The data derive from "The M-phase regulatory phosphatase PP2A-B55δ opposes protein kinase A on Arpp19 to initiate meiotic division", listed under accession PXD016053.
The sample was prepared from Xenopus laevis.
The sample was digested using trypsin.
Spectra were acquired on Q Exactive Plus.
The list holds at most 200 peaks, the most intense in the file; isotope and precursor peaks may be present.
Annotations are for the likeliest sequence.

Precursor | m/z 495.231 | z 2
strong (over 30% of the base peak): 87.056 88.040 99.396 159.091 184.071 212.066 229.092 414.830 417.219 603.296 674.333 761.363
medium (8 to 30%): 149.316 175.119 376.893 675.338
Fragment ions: 87.056 a1, 159.091 imm W, 175.119 y1, 212.066 b2-NH3, 229.092 b2, 417.219 y3, 603.296 y4, 674.333 y5, 675.338 y5 13C, 761.363 y6
Putative IDs:
1) NNSAWNQR	0.99
Mods: none
Molecular formula: C40H60N16O14
Calculated mass: 988.4475 Da
Explained intensity: 76%
Cleavages seen: 5 of 7
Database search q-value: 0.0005
Source protein: Protein farnesyltransferase/geranylgeranyltransferase type-1 subunit alpha (fnta.S, A9ULW7)
Species: Xenopus laevis
Observed mass: 988.447 Da
Order taken from the database: N6-Q7